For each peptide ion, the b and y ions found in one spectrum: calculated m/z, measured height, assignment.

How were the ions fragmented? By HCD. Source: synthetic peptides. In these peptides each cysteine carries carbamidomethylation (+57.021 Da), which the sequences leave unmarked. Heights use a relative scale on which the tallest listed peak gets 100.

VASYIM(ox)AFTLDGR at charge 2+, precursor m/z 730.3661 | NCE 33
779.405 = 100 y7+
232.140 = 95 y2+
926.440 = 88 y8+
708.367 = 66 y6+
561.299 = 53 y5+
171.113 = 48 b2+
1039.524 = 45 y9+
258.145 = 44 b3+
175.119 = 26 y1+
347.167 = 16 y3+
1289.620 = 14 y11+
460.251 = 14 y4+
1202.587 = 11 y10+
421.208 = 9 b4+
520.266 = 8 y9++
463.724 = 7 y8++
534.292 = 5 b5+

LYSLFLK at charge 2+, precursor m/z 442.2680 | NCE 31
607.381 = 100 y5+
770.445 = 54 y6+
260.197 = 28 y2+
147.113 = 23 y1+
407.265 = 22 y3+
277.155 = 16 b2+
520.349 = 10 y4+
364.187 = 9 b3+
385.726 = 2 y6++
624.339 = 1 b5+
477.271 = 1 b4+

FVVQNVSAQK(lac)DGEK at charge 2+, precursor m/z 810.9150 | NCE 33
934.448 = 100 y8+
247.144 = 84 b2+
1147.559 = 56 y10+
1033.516 = 29 y9+
648.320 = 29 y5+
847.416 = 26 y7+
448.204 = 23 y4+
1374.686 = 21 y12+
333.177 = 19 y3+
776.378 = 16 y6+
1275.618 = 13 y11+
147.113 = 10 y1+
346.213 = 10 b3+
474.271 = 6 b4+
588.314 = 5 b5+
687.382 = 5 b6+

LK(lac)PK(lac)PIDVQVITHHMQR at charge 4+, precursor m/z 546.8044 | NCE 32
314.207 = 100 b2+
611.376 = 96 b4+
682.349 = 76 y11++
511.272 = 69 y8++
809.384 = 60 y6+
571.277 = 49 y4+
708.336 = 44 y5+
922.468 = 42 y7+
354.718 = 38 b5++
624.337 = 38 y15+++
787.417 = 37 y13++
624.835 = 36 y10++
306.192 = 34 b4++
405.195 = 27 y6++
461.737 = 25 y7++
575.301 = 24 y9++
175.119 = 22 y1+
354.672 = 22 y5++
434.218 = 18 y3+
738.891 = 16 y12++
1021.536 = 16 y8+
411.260 = 15 b3+
525.280 = 12 y13+++
286.142 = 12 y4++
303.178 = 10 y2+
936.540 = 10 b7+
1149.595 = 7 y9+
416.893 = 5 y10+++
1035.609 = 5 b8+
821.513 = 4 b6+
518.308 = 2 b8++
1248.663 = 2 y10+
591.986 = 2 y14+++
308.161 = 1 y7+++
688.413 = 1 b11++
468.774 = 1 b7++
383.870 = 1 y9+++
1163.667 = 1 b9+
1363.690 = 1 y11+
341.184 = 1 y8+++
936.001 = 1 y15++
582.337 = 1 b9++
807.467 = 1 b13++

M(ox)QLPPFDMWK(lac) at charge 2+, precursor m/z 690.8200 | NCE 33
730.359 = 100 b6+
651.281 = 66 y4+
405.213 = 33 y2+
536.254 = 22 y3+
276.101 = 16 b2+
389.185 = 10 b3+
486.238 = 10 b4+